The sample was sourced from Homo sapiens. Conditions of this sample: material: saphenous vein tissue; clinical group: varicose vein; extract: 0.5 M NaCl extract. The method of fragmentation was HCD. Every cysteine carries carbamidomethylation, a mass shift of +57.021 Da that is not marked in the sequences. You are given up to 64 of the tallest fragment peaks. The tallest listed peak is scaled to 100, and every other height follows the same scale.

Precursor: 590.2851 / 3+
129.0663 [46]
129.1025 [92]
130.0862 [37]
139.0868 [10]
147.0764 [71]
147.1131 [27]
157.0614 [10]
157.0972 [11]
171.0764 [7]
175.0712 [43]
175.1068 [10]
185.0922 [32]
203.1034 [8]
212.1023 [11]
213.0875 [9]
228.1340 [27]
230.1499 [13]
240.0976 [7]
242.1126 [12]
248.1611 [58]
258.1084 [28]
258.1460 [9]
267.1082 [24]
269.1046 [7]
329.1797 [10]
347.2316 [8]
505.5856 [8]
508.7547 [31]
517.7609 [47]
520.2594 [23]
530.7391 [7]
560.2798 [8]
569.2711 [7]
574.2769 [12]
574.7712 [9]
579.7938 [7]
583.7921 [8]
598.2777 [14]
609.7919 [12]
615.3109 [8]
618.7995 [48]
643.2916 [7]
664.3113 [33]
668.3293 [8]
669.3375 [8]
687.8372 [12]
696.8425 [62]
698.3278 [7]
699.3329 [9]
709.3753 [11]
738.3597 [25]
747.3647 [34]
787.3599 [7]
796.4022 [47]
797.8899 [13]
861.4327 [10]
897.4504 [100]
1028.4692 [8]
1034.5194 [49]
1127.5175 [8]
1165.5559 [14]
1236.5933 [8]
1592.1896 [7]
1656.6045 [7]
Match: SSTTGVAMHTSTSSSVTK [firm]
Modified residues: none; Molecular formula: C70H121N21O30S; Calculated mass: 1767.8309 Da; Explained intensity: 76%; Species: Homo sapiens; Residues the ladder does not order: T12-S15
Labelled peaks:
147.1131 y1
248.1611 y2
347.2316 y3
709.3753 y7
796.4022 y8
897.4504 y9
1034.5194 y10
517.7609 y10++
1165.5559 y11
1236.5933 y12
618.7995 y12++
668.3293 y13++
696.8425 y14++
747.3647 y15++
797.8899 y16++
175.0712 b2
530.7391 b11++
129.1025 y1-H2O
130.0862 y1-NH3
230.1499 y2-H2O
508.7547 y10-H2O++
574.2769 y11-H2O++
574.7712 y11-NH3++
609.7919 y12-H2O++
687.8372 y14-H2O++
738.3597 y15-H2O++
157.0614 b2-H2O
258.1084 b3-H2O
147.0764 a2
157.0972 int GV
175.1068 int TT-CO
185.0922 int TT-H2O
203.1034 int TT
228.1340 int GVA
258.1460 int TGV
329.1797 int TGVA